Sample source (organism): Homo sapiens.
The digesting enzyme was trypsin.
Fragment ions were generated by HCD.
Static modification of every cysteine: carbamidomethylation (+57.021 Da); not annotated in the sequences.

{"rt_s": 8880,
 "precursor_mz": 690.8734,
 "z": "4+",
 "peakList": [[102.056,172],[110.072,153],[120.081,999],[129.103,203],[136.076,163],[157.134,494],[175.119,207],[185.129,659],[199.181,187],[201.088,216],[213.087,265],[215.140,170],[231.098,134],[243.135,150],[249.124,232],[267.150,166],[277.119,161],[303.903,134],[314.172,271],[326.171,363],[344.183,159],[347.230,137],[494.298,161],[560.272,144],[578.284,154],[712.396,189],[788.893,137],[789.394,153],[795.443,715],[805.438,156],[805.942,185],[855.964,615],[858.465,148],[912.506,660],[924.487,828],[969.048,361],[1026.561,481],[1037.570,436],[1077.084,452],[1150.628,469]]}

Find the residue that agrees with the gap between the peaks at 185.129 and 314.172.
Delta = 129.043; match: glutamate (E) (residue mass 129.043).

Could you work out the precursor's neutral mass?
2759.464 Da, which is the difference m/z − 1.00728 multiplied by 4.

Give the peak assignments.
175.119 is y1 | 858.465 is y7 | 712.396 is y12^2+ | 805.438 is y13^2+ | 855.964 is y14^2+ | 912.506 is y15^2+ | 969.048 is y16^2+ | 1026.561 is y17^2+ | 1077.084 is y18^2+ | 1150.628 is y19^2+ | 185.129 is b2 | 314.172 is b3 | 157.134 is a2 | 201.088 is int. AE | 215.140 is int. LT | 249.124 is int. FT | 277.119 is int. EF | 102.056 is E immonium | 110.072 is H immonium | 120.081 is F immonium | 805.942 is y13^2+ M+1

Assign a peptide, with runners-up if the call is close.
IAEFFTDLLTWRPLAQATHNFLR
Posterior probability: 99%

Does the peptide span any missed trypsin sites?
No.